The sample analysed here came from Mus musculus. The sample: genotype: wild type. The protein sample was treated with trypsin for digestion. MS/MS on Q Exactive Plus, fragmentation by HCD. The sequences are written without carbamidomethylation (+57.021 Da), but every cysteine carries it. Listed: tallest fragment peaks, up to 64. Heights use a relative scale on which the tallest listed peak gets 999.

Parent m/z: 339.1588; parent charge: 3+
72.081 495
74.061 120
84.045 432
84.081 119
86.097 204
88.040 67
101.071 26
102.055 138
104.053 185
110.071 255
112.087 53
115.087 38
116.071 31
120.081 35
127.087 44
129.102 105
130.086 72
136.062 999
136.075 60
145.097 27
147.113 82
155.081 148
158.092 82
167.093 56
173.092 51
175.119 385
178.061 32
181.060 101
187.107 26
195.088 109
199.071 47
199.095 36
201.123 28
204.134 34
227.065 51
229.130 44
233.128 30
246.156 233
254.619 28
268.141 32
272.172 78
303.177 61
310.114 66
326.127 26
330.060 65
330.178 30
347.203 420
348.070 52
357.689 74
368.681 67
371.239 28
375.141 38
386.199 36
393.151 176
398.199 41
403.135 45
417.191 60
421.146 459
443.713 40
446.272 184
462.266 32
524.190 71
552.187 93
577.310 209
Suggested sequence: EDGHMVTAR
Conf.: 99%
Taxon: Mus musculus
Neutral mass: 1014.455 Da
Annotated peaks:
72.081 → imm. V
421.146 → b4-H2O
84.045 → imm. E-H2O
347.203 → y3
175.119 → y1
110.071 → imm. H
246.156 → y2
577.310 → y5
104.053 → imm. M
446.272 → y4
155.081 → TA-H2O internal
102.055 → a1
74.061 → imm. T
195.088 → GH internal
552.187 → b5-H2O
158.092 → y1-NH3
357.689 → y6(2+)
88.040 → imm. D
310.114 → DGH internal
167.093 → GH-CO internal
112.087 → imm. R-NH3
173.092 → TA internal
227.065 → b2-H2O
229.130 → y2-NH3
443.713 → y8(2+)
386.199 → y7(2+)
330.178 → y3-NH3
201.123 → VT internal
145.097 → TA-CO internal
326.127 → b6-H2O(2+)